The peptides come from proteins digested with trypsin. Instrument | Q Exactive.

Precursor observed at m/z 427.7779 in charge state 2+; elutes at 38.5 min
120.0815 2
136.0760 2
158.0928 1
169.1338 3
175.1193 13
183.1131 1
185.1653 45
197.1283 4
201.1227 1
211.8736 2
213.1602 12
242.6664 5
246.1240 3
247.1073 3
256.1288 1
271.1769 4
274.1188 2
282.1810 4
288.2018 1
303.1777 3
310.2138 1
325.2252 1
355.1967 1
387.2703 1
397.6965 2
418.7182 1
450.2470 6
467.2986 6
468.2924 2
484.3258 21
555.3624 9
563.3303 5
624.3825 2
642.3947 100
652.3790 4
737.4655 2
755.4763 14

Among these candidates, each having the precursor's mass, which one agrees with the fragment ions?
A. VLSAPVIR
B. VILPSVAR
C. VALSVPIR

Option A.

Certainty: 99%
Peaks accounted for:
m/z 158.0928: y1-NH3
m/z 169.1338: internal PV-CO
m/z 175.1193: y1
m/z 183.1131: internal LS-H2O
m/z 185.1653: a2
m/z 197.1283: internal PV
m/z 201.1227: internal LS
m/z 213.1602: b2
m/z 242.6664: y4²⁺
m/z 256.1288: internal SAP
m/z 271.1769: y2-NH3
m/z 282.1810: b3-H2O
m/z 288.2018: y2
m/z 310.2138: internal PVI
m/z 355.1967: internal SAPV
m/z 387.2703: y3
m/z 467.2986: y4-NH3
m/z 484.3258: y4
m/z 555.3624: y5
m/z 624.3825: y6-H2O
m/z 642.3947: y6
m/z 737.4655: y7-H2O
m/z 755.4763: y7